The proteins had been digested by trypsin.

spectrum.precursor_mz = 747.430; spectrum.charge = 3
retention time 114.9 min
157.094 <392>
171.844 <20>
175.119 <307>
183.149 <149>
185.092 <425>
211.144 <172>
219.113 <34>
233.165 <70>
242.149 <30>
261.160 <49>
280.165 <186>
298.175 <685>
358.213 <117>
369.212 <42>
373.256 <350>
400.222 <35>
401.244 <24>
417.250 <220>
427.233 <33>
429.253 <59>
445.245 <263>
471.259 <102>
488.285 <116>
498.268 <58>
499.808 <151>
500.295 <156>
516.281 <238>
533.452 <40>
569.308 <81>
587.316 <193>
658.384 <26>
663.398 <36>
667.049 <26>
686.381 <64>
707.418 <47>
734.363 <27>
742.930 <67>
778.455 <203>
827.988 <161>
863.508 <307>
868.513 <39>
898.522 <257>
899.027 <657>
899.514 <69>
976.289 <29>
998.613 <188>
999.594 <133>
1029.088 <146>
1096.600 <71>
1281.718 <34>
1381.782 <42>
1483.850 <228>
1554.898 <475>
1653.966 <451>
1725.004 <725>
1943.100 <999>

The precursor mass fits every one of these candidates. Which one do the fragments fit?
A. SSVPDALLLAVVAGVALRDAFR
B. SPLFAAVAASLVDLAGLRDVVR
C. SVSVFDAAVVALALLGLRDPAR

B
b and y ions that find a matching peak: 1 for A, 18 for B and 1 for C.

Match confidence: 99%
Ion assignments:
1943.100: y(19)
1725.004: y(17)
298.175: b(3)
1554.898: y(15)
1653.966: y(16)
185.092: b(2)
157.094: a(2)
373.256: y(3)
175.119: y(1)
445.245: b(4)
898.522: y(18)++
516.281: b(5)
1483.850: y(14)
417.250: a(4)
587.316: b(6)
998.613: y(9)
280.165: b(3)-H2O
211.144: internal PL
499.808: y(9)++
183.149: internal PL-CO
358.213: internal PLF
488.285: y(4)
471.259: y(4)-NH3
569.308: b(6)-H2O
1096.600: y(10)-NH3
233.165: internal LF-CO
686.381: b(7)
498.268: b(5)-H2O
261.160: internal LF
663.398: y(12)++
219.113: internal FA
427.233: b(4)-H2O
242.149: internal AAV